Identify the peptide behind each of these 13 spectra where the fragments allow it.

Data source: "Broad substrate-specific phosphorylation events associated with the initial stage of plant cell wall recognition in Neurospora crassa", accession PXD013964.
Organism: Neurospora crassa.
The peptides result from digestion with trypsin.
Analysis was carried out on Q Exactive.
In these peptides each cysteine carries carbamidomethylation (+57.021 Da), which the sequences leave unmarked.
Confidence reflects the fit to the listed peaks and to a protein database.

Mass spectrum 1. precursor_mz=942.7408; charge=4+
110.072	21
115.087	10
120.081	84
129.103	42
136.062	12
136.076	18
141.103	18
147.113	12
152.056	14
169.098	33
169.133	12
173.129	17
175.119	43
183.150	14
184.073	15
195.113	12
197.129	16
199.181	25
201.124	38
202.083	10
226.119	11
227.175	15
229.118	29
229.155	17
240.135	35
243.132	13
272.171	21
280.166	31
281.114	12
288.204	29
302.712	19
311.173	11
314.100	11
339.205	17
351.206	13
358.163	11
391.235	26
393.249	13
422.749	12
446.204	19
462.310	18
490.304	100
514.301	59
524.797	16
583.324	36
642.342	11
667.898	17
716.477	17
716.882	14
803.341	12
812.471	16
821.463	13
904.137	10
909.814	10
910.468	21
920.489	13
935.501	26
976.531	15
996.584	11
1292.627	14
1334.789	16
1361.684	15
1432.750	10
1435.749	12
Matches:
- LLPPPVVPSFNLEDSILSDNSTPLQAITKS[Phospho]PELR (confidence 90%)
Explained intensity: 44%
Stretches of unproven order: P3-V7, P8-T22, P23-S30, P31-E32
Assigned peaks:
110.072	21	none
115.087	10	none
120.081	84	F immonium
129.103	42	none
136.062	12	none
136.076	18	none
141.103	18	none
147.113	12	none
152.056	14	none
169.098	33	none
169.133	12	none
173.129	17	none
175.119	43	y1
183.150	14	none
184.073	15	none
195.113	12	none
197.129	16	none
199.181	25	a2
201.124	38	none
202.083	10	none
226.119	11	none
227.175	15	b2
229.118	29	none
229.155	17	none
240.135	35	none
243.132	13	none
272.171	21	none
280.166	31	none
281.114	12	none
288.204	29	y2
302.712	19	none
311.173	11	none
314.100	11	none
339.205	17	PLQ internal
351.206	13	none
358.163	11	LED internal
391.235	26	PPPV internal
393.249	13	PPVV internal
422.749	12	none
446.204	19	PSFN internal
462.310	18	none
490.304	100	PPPVV internal
514.301	59	y4
524.797	16	none
583.324	36	y5-H3PO4
642.342	11	none
667.898	17	y12-H3PO4^2+
716.477	17	b7
716.882	14	y12^2+
803.341	12	none
812.471	16	y7-H3PO4
821.463	13	none
904.137	10	none
909.814	10	none
910.468	21	none
920.489	13	none
935.501	26	none
976.531	15	y18-H3PO4^2+
996.584	11	y9-H3PO4
1292.627	14	none
1334.789	16	y12-H3PO4
1361.684	15	none
1432.750	10	y12
1435.749	12	none

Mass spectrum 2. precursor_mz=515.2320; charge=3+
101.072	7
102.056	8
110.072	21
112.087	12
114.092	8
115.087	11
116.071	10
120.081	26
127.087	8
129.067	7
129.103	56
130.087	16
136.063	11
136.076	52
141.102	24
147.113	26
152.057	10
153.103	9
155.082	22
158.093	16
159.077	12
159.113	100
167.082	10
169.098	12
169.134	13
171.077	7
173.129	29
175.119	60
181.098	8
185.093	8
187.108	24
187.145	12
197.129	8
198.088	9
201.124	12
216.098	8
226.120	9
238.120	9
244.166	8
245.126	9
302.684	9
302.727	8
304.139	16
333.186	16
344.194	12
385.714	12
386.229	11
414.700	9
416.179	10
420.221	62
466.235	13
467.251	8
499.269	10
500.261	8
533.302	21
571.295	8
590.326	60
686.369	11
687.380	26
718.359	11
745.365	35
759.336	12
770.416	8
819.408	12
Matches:
- KDDGPYT[Phospho]PGLSASR (confidence 99%)
Explained intensity: 36%
Stretches of unproven order: K1-G4, P5-T7, A12-S13
Assigned peaks:
101.072	7	none
102.056	8	none
110.072	21	none
112.087	12	R-NH3 immonium
114.092	8	none
115.087	11	none
116.071	10	none
120.081	26	none
127.087	8	none
129.067	7	none
129.103	56	none
130.087	16	none
136.063	11	none
136.076	52	Y immonium
141.102	24	none
147.113	26	none
152.057	10	none
153.103	9	none
155.082	22	none
158.093	16	y1-NH3
159.077	12	none
159.113	100	none
167.082	10	none
169.098	12	none
169.134	13	none
171.077	7	b3-H2O^2+
173.129	29	none
175.119	60	y1
181.098	8	none
185.093	8	none
187.108	24	none
187.145	12	none
197.129	8	none
198.088	9	none
201.124	12	none
216.098	8	none
226.120	9	b2-H2O
238.120	9	none
244.166	8	none
245.126	9	y2-NH3
302.684	9	none
302.727	8	none
304.139	16	none
333.186	16	y3
344.194	12	y7^2+
385.714	12	y8-H3PO4^2+
386.229	11	none
414.700	9	none
416.179	10	b4
420.221	62	y4
466.235	13	none
467.251	8	none
499.269	10	none
500.261	8	none
533.302	21	y5
571.295	8	none
590.326	60	y6
686.369	11	none
687.380	26	y7
718.359	11	none
745.365	35	none
759.336	12	b7-H3PO4
770.416	8	y8-H3PO4
819.408	12	none

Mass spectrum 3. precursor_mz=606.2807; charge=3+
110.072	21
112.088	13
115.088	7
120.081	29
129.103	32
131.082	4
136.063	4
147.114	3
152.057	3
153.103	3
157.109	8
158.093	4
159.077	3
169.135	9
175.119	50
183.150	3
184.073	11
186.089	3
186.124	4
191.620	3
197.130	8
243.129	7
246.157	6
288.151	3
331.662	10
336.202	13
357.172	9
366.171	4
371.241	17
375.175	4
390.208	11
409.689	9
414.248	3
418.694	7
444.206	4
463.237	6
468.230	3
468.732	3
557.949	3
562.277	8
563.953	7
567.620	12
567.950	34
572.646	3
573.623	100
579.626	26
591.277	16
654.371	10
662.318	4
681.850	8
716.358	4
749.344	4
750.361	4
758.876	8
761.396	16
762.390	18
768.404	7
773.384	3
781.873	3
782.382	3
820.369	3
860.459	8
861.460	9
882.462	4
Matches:
- RMS[Phospho]SFASANNGSRPVR (confidence 95%)
Explained intensity: 51%
Stretches of unproven order: R1-M2, S4-N10, G11-R13, P14-V15
Assigned peaks:
110.072	21	none
112.088	13	R-NH3 immonium
115.088	7	none
120.081	29	F immonium
129.103	32	none
131.082	4	AS-CO internal
136.063	4	b2-NH3^2+
147.114	3	none
152.057	3	none
153.103	3	none
157.109	8	y1-H2O
158.093	4	y1-NH3
159.077	3	AS internal
169.135	9	PV-CO internal
175.119	50	y1
183.150	3	none
184.073	11	none
186.089	3	AN internal
186.124	4	y3^2+
191.620	3	none
197.130	8	PV internal
243.129	7	none
246.157	6	none
288.151	3	b2
331.662	10	b6-H3PO4^2+
336.202	13	y6^2+
357.172	9	b3-H3PO4
366.171	4	none
371.241	17	y3
375.175	4	b7-H3PO4^2+
390.208	11	none
409.689	9	none
414.248	3	none
418.694	7	none
444.206	4	b4-H3PO4
463.237	6	none
468.230	3	none
468.732	3	none
557.949	3	none
562.277	8	none
563.953	7	none
567.620	12	none
567.950	34	none
572.646	3	none
573.623	100	precursor-H3PO4^3+
579.626	26	none
591.277	16	b5-H3PO4
654.371	10	y6-NH3
662.318	4	none
681.850	8	y13^2+
716.358	4	y14-H3PO4^2+
749.344	4	b7-H3PO4
750.361	4	none
758.876	8	none
761.396	16	none
762.390	18	none
768.404	7	none
773.384	3	none
781.873	3	y15-H3PO4^2+
782.382	3	none
820.369	3	none
860.459	8	none
861.460	9	none
882.462	4	y8-NH3

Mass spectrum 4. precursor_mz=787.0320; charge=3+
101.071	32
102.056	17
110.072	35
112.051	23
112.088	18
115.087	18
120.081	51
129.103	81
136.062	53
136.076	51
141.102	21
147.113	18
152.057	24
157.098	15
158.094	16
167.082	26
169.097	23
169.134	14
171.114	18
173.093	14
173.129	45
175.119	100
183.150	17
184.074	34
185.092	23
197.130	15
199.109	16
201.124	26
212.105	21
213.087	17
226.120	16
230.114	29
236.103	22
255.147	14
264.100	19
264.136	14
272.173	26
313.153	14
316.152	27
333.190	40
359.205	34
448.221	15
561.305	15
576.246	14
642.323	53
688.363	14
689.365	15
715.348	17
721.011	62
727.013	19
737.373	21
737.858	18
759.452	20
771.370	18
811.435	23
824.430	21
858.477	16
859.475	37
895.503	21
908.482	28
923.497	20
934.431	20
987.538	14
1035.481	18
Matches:
- APSRLPDSVPS[Phospho]S[Phospho]PPPEEPLAR (confidence 90%)
Explained intensity: 19%
Stretches of unproven order: A1-P2, S3-S8, P10-P13, P15-A20
Assigned peaks:
101.071	32	none
102.056	17	E immonium
110.072	35	none
112.051	23	none
112.088	18	R-NH3 immonium
115.087	18	none
120.081	51	none
129.103	81	none
136.062	53	none
136.076	51	none
141.102	21	a2
147.113	18	none
152.057	24	none
157.098	15	none
158.094	16	y1-NH3
167.082	26	none
169.097	23	b2
169.134	14	none
171.114	18	none
173.093	14	none
173.129	45	none
175.119	100	y1
183.150	17	none
184.074	34	none
185.092	23	none
197.130	15	none
199.109	16	none
201.124	26	none
212.105	21	none
213.087	17	none
226.120	16	none
230.114	29	none
236.103	22	none
255.147	14	none
264.100	19	none
264.136	14	none
272.173	26	none
313.153	14	none
316.152	27	none
333.190	40	none
359.205	34	none
448.221	15	none
561.305	15	none
576.246	14	none
642.323	53	none
688.363	14	none
689.365	15	none
715.348	17	none
721.011	62	none
727.013	19	none
737.373	21	none
737.858	18	none
759.452	20	none
771.370	18	none
811.435	23	y7
824.430	21	b8
858.477	16	none
859.475	37	none
895.503	21	a9
908.482	28	y8
923.497	20	b9
934.431	20	none
987.538	14	y9-H2O
1035.481	18	none

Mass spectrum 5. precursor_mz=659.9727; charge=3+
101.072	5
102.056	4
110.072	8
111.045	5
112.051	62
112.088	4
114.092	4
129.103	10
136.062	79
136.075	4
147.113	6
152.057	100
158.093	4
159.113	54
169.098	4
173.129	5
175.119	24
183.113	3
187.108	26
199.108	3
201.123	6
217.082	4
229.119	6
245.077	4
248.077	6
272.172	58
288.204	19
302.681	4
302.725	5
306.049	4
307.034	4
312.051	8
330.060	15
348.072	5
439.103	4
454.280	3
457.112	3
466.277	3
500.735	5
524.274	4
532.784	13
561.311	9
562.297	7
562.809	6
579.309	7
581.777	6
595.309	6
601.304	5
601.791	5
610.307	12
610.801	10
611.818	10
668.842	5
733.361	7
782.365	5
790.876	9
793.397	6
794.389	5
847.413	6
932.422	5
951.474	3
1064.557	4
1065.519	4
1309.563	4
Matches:
- SVIDENGTPTSNGPRT[Phospho]PR (confidence 75%)
- SVIDENGTPTS[Phospho]NGPRTPR (confidence 10%)
- SVIDENGTPT[Phospho]SNGPRTPR (confidence 5%)
The peaks do not settle the modification site.
Assigned peaks, assuming the first:
101.072	5	none
102.056	4	E immonium
110.072	8	none
111.045	5	none
112.051	62	none
112.088	4	R-NH3 immonium
114.092	4	none
129.103	10	none
136.062	79	none
136.075	4	none
147.113	6	none
152.057	100	none
158.093	4	y1-NH3
159.113	54	a2
169.098	4	b2-H2O
173.129	5	none
175.119	24	y1
183.113	3	none
187.108	26	b2
199.108	3	none
201.123	6	none
217.082	4	none
229.119	6	none
245.077	4	none
248.077	6	none
272.172	58	y2
288.204	19	none
302.681	4	none
302.725	5	none
306.049	4	none
307.034	4	none
312.051	8	none
330.060	15	none
348.072	5	none
439.103	4	none
454.280	3	none
457.112	3	none
466.277	3	none
500.735	5	none
524.274	4	none
532.784	13	y10-H3PO4^2+
561.311	9	none
562.297	7	none
562.809	6	none
579.309	7	none
581.777	6	y10^2+
595.309	6	none
601.304	5	none
601.791	5	none
610.307	12	none
610.801	10	none
611.818	10	y12-H3PO4^2+
668.842	5	y13-H3PO4^2+
733.361	7	y14-H3PO4^2+
782.365	5	none
790.876	9	y15-H3PO4^2+
793.397	6	none
794.389	5	none
847.413	6	y16-H3PO4^2+
932.422	5	none
951.474	3	none
1064.557	4	y10-H3PO4
1065.519	4	none
1309.563	4	none

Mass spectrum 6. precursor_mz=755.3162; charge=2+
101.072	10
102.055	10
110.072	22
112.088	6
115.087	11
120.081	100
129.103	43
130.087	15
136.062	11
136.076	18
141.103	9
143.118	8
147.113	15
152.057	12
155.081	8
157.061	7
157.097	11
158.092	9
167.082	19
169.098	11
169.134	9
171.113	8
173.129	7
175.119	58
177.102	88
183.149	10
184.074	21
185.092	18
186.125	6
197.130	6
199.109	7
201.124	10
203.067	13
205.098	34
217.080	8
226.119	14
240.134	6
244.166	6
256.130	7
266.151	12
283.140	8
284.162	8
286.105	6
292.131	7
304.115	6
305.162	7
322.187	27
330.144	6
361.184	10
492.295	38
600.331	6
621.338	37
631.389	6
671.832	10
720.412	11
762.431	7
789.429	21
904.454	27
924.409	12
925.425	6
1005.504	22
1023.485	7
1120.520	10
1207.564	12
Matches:
- GFSDTDS[Phospho]VEGIFR (confidence 98%)
Explained intensity: 55%
Stretches of unproven order: G1-F2, D4-S7, G10-I11
Assigned peaks:
101.072	10	none
102.055	10	E immonium
110.072	22	none
112.088	6	R-NH3 immonium
115.087	11	none
120.081	100	F immonium
129.103	43	none
130.087	15	none
136.062	11	none
136.076	18	none
141.103	9	none
143.118	8	GI-CO internal
147.113	15	none
152.057	12	none
155.081	8	none
157.061	7	none
157.097	11	none
158.092	9	y1-NH3
167.082	19	none
169.098	11	none
169.134	9	none
171.113	8	GI internal
173.129	7	none
175.119	58	y1
177.102	88	a2
183.149	10	none
184.074	21	none
185.092	18	none
186.125	6	none
197.130	6	none
199.109	7	none
201.124	10	none
203.067	13	SD internal
205.098	34	b2
217.080	8	none
226.119	14	none
240.134	6	none
244.166	6	none
256.130	7	none
266.151	12	none
283.140	8	none
284.162	8	none
286.105	6	SDT-H2O internal
292.131	7	b3
304.115	6	SDT internal
305.162	7	y2-NH3
322.187	27	y2
330.144	6	none
361.184	10	none
492.295	38	y4
600.331	6	none
621.338	37	y5
631.389	6	none
671.832	10	none
720.412	11	y6
762.431	7	none
789.429	21	y7-H3PO4
904.454	27	y8-H3PO4
924.409	12	none
925.425	6	none
1005.504	22	y9-H3PO4
1023.485	7	none
1120.520	10	y10-H3PO4
1207.564	12	y11-H3PO4

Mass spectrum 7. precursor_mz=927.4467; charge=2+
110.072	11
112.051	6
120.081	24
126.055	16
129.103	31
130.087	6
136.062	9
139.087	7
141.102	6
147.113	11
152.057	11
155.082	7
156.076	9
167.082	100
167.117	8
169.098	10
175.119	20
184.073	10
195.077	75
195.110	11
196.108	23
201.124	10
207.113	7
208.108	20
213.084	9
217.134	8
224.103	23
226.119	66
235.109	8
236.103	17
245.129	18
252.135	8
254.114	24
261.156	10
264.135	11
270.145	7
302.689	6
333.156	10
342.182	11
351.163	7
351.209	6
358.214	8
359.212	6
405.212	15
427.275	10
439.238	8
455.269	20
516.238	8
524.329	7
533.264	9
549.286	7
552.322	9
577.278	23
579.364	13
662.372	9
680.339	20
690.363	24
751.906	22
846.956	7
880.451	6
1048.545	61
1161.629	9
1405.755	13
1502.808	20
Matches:
- SS[Phospho]PPPFLPATVFQGSNK (confidence 65%)
- S[Phospho]SPPPFLPATVFQGSNK (confidence 35%)
The peaks do not settle the modification site.
Assigned peaks, assuming the first:
110.072	11	none
112.051	6	none
120.081	24	F immonium
126.055	16	none
129.103	31	y1-H2O
130.087	6	y1-NH3
136.062	9	none
139.087	7	none
141.102	6	none
147.113	11	y1
152.057	11	none
155.082	7	none
156.076	9	none
167.082	100	none
167.117	8	none
169.098	10	none
175.119	20	none
184.073	10	none
195.077	75	none
195.110	11	none
196.108	23	none
201.124	10	none
207.113	7	none
208.108	20	none
213.084	9	none
217.134	8	none
224.103	23	none
226.119	66	none
235.109	8	none
236.103	17	none
245.129	18	none
252.135	8	PAT-H2O internal
254.114	24	b3-H3PO4
261.156	10	y2
264.135	11	none
270.145	7	PAT internal
302.689	6	none
333.156	10	FQG internal
342.182	11	PPF internal
351.163	7	b4-H3PO4
351.209	6	none
358.214	8	PFL internal
359.212	6	none
405.212	15	y4
427.275	10	none
439.238	8	PPPF internal
455.269	20	PPFL internal
516.238	8	y5-NH3
524.329	7	none
533.264	9	y5
549.286	7	none
552.322	9	PPPFL internal
577.278	23	none
579.364	13	none
662.372	9	none
680.339	20	y6
690.363	24	none
751.906	22	y14^2+
846.956	7	none
880.451	6	y8
1048.545	61	y10
1161.629	9	y11
1405.755	13	y13
1502.808	20	y14

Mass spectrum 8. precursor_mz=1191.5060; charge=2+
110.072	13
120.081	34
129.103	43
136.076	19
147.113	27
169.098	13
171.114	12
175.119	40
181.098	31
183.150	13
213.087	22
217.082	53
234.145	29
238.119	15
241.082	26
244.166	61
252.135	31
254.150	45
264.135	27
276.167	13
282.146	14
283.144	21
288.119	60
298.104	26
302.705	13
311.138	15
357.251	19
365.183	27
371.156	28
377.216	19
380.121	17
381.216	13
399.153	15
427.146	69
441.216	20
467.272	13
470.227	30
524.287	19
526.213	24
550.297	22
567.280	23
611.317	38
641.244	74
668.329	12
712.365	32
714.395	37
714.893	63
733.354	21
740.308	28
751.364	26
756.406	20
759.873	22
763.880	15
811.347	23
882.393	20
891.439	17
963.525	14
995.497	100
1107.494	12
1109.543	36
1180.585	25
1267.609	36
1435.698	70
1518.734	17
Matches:
- SEAVT[Phospho]PTT[Phospho]PASANPWTSFTTR (confidence 98%)
Explained intensity: 38%
Stretches of unproven order: S1-E2, V4-T8, P9-A10, P14-W15
Assigned peaks:
110.072	13	none
120.081	34	F immonium
129.103	43	none
136.076	19	none
147.113	27	none
169.098	13	none
171.114	12	none
175.119	40	y1
181.098	31	none
183.150	13	none
213.087	22	none
217.082	53	b2
234.145	29	none
238.119	15	none
241.082	26	none
244.166	61	none
252.135	31	none
254.150	45	none
264.135	27	none
276.167	13	y2
282.146	14	none
283.144	21	none
288.119	60	b3
298.104	26	none
302.705	13	none
311.138	15	none
357.251	19	none
365.183	27	none
371.156	28	none
377.216	19	y3
380.121	17	T[Phospho]PT internal
381.216	13	none
399.153	15	none
427.146	69	none
441.216	20	none
467.272	13	none
470.227	30	b5-H3PO4
524.287	19	y4
526.213	24	none
550.297	22	none
567.280	23	b6-H3PO4
611.317	38	y5
641.244	74	none
668.329	12	b7-H3PO4
712.365	32	y6
714.395	37	none
714.893	63	none
733.354	21	none
740.308	28	none
751.364	26	none
756.406	20	none
759.873	22	y14-H3PO4^2+
763.880	15	none
811.347	23	none
882.393	20	none
891.439	17	none
963.525	14	none
995.497	100	y8
1107.494	12	none
1109.543	36	y9
1180.585	25	y10
1267.609	36	y11
1435.698	70	y13
1518.734	17	y14-H3PO4

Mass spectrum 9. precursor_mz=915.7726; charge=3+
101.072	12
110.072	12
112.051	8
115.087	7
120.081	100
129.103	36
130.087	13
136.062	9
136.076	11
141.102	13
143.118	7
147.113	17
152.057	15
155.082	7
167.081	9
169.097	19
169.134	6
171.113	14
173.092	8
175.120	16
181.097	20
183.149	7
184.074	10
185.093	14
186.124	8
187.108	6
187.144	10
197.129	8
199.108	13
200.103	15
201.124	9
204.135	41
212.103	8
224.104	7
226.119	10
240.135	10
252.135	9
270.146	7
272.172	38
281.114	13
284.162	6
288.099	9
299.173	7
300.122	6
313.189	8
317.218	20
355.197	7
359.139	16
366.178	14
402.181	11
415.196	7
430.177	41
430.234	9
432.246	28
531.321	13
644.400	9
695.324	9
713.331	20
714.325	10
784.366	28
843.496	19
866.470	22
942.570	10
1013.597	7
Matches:
- AAS[Phospho]M[Oxidation]APSVAPTFSTTDTAVAQIVDIGK (confidence 45%)
- AASM[Oxidation]APS[Phospho]VAPTFSTTDTAVAQIVDIGK (confidence 10%)
- AASM[Oxidation]APSVAPTFSTTDT[Phospho]AVAQIVDIGK (confidence 10%)
- AASM[Oxidation]APSVAPTFSTT[Phospho]DTAVAQIVDIGK (confidence 10%)
- another sequence or form (confidence 25%)
The peaks do not settle the modification site.
Assigned peaks, assuming the first:
101.072	12	Q immonium
110.072	12	none
112.051	8	none
115.087	7	a2
120.081	100	F immonium
129.103	36	y1-H2O
130.087	13	y1-NH3
136.062	9	none
136.076	11	none
141.102	13	AP-CO internal
143.118	7	VA-CO internal
147.113	17	y1
152.057	15	none
155.082	7	TA-H2O internal
167.081	9	PS-H2O internal
169.097	19	AP internal
169.134	6	none
171.113	14	VA internal
173.092	8	TA internal
175.120	16	none
181.097	20	PT-H2O internal
183.149	7	none
184.074	10	none
185.093	14	PS internal
186.124	8	y2-H2O
187.108	6	y2-NH3
187.144	10	none
197.129	8	none
199.108	13	PT internal
200.103	15	AQ internal
201.124	9	none
204.135	41	y2
212.103	8	b3-H3PO4
224.104	7	none
226.119	10	none
240.135	10	none
252.135	9	APT-H2O internal
270.146	7	APT internal
272.172	38	none
281.114	13	none
284.162	6	PSV internal
288.099	9	none
299.173	7	VAQ internal
300.122	6	none
313.189	8	AQI internal
317.218	20	y3
355.197	7	APSV internal
359.139	16	b4-H3PO4
366.178	14	none
402.181	11	none
415.196	7	none
430.177	41	b5-H3PO4
430.234	9	none
432.246	28	y4
531.321	13	y5
644.400	9	y6
695.324	9	none
713.331	20	b8-H3PO4
714.325	10	none
784.366	28	b9-H3PO4
843.496	19	y8
866.470	22	none
942.570	10	y9
1013.597	7	y10

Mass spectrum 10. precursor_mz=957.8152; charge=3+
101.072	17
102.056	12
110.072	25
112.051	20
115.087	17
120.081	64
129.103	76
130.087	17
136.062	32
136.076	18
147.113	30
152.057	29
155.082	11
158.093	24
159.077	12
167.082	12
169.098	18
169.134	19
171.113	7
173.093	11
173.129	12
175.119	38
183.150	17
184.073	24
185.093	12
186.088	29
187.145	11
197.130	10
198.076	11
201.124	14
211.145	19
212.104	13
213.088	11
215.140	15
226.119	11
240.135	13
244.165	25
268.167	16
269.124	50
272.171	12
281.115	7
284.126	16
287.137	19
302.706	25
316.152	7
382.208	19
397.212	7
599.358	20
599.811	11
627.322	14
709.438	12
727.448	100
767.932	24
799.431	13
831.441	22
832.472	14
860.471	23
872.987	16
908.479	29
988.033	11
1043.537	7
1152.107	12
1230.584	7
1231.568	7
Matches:
- NATLAAEQTEGLERPPS[Phospho]AIDPEVVRK (confidence 85%)
- another sequence or form (confidence 15%)
Explained intensity: 35%
Stretches of unproven order: N1-A2, L4-D20, P21-R25
Assigned peaks:
101.072	17	Q immonium
102.056	12	E immonium
110.072	25	none
112.051	20	none
115.087	17	none
120.081	64	none
129.103	76	y1-H2O
130.087	17	y1-NH3
136.062	32	none
136.076	18	none
147.113	30	y1
152.057	29	none
155.082	11	none
158.093	24	a2
159.077	12	none
167.082	12	none
169.098	18	none
169.134	19	none
171.113	7	none
173.093	11	none
173.129	12	none
175.119	38	none
183.150	17	none
184.073	24	none
185.093	12	none
186.088	29	b2
187.145	11	none
197.130	10	none
198.076	11	none
201.124	14	none
211.145	19	none
212.104	13	none
213.088	11	none
215.140	15	none
226.119	11	none
240.135	13	none
244.165	25	none
268.167	16	none
269.124	50	b3-H2O
272.171	12	none
281.115	7	none
284.126	16	none
287.137	19	b3
302.706	25	none
316.152	7	none
382.208	19	b4-H2O
397.212	7	none
599.358	20	none
599.811	11	none
627.322	14	none
709.438	12	y6-H2O
727.448	100	y6
767.932	24	none
799.431	13	none
831.441	22	none
832.472	14	none
860.471	23	none
872.987	16	y16-H3PO4^2+
908.479	29	none
988.033	11	y18-H3PO4^2+
1043.537	7	none
1152.107	12	y21-H3PO4^2+
1230.584	7	none
1231.568	7	none

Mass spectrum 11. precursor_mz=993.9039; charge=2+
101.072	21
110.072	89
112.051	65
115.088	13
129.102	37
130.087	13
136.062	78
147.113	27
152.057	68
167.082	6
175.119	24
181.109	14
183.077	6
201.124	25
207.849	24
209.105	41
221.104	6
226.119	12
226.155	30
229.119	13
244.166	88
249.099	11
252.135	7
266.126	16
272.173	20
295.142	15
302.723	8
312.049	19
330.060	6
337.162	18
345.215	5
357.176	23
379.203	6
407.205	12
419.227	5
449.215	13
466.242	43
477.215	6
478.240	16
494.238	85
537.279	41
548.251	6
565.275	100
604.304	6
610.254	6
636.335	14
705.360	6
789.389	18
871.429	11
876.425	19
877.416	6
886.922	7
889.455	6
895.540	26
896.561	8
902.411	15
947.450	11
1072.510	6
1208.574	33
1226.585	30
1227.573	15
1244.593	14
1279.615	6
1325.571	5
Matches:
- DIQHAPGS[Phospho]NPSS[Phospho]GFSTPK (confidence 45%)
- DIQHAPGS[Phospho]NPS[Phospho]SGFSTPK (confidence 40%)
- DIQHAPGSNPS[Phospho]S[Phospho]GFSTPK (confidence 10%)
The peaks do not settle the modification site.
Assigned peaks, assuming the first:
101.072	21	Q immonium
110.072	89	H immonium
112.051	65	none
115.088	13	none
129.102	37	y1-H2O
130.087	13	y1-NH3
136.062	78	none
147.113	27	y1
152.057	68	none
167.082	6	none
175.119	24	none
181.109	14	none
183.077	6	none
201.124	25	a2
207.849	24	none
209.105	41	none
221.104	6	none
226.119	12	APG internal
226.155	30	y2-H2O
229.119	13	b2
244.166	88	y2
249.099	11	none
252.135	7	none
266.126	16	none
272.173	20	none
295.142	15	none
302.723	8	none
312.049	19	none
330.060	6	none
337.162	18	QHA internal
345.215	5	y3
357.176	23	b3
379.203	6	none
407.205	12	none
419.227	5	none
449.215	13	none
466.242	43	a4
477.215	6	b4-NH3
478.240	16	none
494.238	85	b4
537.279	41	a5
548.251	6	b5-NH3
565.275	100	b5
604.304	6	none
610.254	6	none
636.335	14	y6
705.360	6	y7-H3PO4
789.389	18	none
871.429	11	none
876.425	19	none
877.416	6	none
886.922	7	none
889.455	6	none
895.540	26	none
896.561	8	none
902.411	15	b9-H3PO4
947.450	11	none
1072.510	6	none
1208.574	33	none
1226.585	30	none
1227.573	15	none
1244.593	14	none
1279.615	6	none
1325.571	5	none

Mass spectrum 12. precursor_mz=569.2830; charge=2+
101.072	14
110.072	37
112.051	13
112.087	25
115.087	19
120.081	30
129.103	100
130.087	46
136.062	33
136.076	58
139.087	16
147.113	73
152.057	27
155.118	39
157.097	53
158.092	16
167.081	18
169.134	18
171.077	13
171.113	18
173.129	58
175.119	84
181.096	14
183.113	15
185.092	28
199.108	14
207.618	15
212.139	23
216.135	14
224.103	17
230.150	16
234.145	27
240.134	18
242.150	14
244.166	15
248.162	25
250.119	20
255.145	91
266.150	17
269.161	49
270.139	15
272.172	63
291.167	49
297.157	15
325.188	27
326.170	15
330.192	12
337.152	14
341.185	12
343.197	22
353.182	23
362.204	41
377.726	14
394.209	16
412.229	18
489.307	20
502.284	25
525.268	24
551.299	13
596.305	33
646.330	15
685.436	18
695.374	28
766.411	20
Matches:
- SPTS[Phospho]PVGALTK (confidence 60%)
- S[Phospho]PTSPVGALTK (confidence 30%)
- SPT[Phospho]SPVGALTK (confidence 10%)
The peaks do not settle the modification site.
Assigned peaks, assuming the first:
101.072	14	none
110.072	37	none
112.051	13	none
112.087	25	none
115.087	19	none
120.081	30	none
129.103	100	y1-H2O
130.087	46	y1-NH3
136.062	33	none
136.076	58	none
139.087	16	none
147.113	73	y1
152.057	27	none
155.118	39	none
157.097	53	a2
158.092	16	none
167.081	18	b2-H2O
169.134	18	none
171.077	13	none
171.113	18	none
173.129	58	none
175.119	84	none
181.096	14	none
183.113	15	none
185.092	28	b2
199.108	14	none
207.618	15	none
212.139	23	none
216.135	14	none
224.103	17	none
230.150	16	y2-H2O
234.145	27	none
240.134	18	none
242.150	14	none
244.166	15	none
248.162	25	y2
250.119	20	none
255.145	91	none
266.150	17	none
269.161	49	none
270.139	15	none
272.172	63	none
291.167	49	none
297.157	15	none
325.188	27	none
326.170	15	none
330.192	12	none
337.152	14	none
341.185	12	none
343.197	22	none
353.182	23	none
362.204	41	none
377.726	14	y8-H3PO4^2+
394.209	16	none
412.229	18	none
489.307	20	y5
502.284	25	none
525.268	24	none
551.299	13	none
596.305	33	none
646.330	15	none
685.436	18	y7
695.374	28	none
766.411	20	none

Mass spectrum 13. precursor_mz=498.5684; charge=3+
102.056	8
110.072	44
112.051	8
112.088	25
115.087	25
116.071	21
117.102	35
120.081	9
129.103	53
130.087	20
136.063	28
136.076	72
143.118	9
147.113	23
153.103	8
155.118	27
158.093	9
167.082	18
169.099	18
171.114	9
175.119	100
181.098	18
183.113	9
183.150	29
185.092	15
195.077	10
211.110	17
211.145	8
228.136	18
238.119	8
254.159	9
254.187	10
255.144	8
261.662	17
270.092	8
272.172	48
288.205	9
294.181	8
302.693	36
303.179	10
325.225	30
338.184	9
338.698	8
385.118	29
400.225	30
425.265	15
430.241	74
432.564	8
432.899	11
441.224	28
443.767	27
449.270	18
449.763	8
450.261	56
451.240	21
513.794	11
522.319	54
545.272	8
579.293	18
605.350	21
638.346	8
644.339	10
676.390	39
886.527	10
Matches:
- VQTT[Phospho]PLAT[Phospho]PHLR (confidence 75%)
- VQT[Phospho]TPLAT[Phospho]PHLR (confidence 25%)
The peaks do not settle the modification site.
Assigned peaks, assuming the first:
102.056	8	none
110.072	44	H immonium
112.051	8	none
112.088	25	R-NH3 immonium
115.087	25	none
116.071	21	none
117.102	35	none
120.081	9	none
129.103	53	none
130.087	20	none
136.063	28	none
136.076	72	none
143.118	9	none
147.113	23	none
153.103	8	none
155.118	27	none
158.093	9	y1-NH3
167.082	18	none
169.099	18	none
171.114	9	none
175.119	100	y1
181.098	18	none
183.113	9	none
183.150	29	none
185.092	15	none
195.077	10	none
211.110	17	b2-NH3
211.145	8	none
228.136	18	b2
238.119	8	none
254.159	9	none
254.187	10	none
255.144	8	none
261.662	17	y4^2+
270.092	8	none
272.172	48	none
288.205	9	y2
294.181	8	none
302.693	36	none
303.179	10	y5-H3PO4^2+
325.225	30	none
338.184	9	none
338.698	8	y6-H3PO4^2+
385.118	29	none
400.225	30	none
425.265	15	y3
430.241	74	none
432.564	8	none
432.899	11	none
441.224	28	none
443.767	27	y8-H3PO4^2+
449.270	18	none
449.763	8	none
450.261	56	none
451.240	21	none
513.794	11	none
522.319	54	y4
545.272	8	none
579.293	18	none
605.350	21	y5-H3PO4
638.346	8	none
644.339	10	none
676.390	39	y6-H3PO4
886.527	10	y8-H3PO4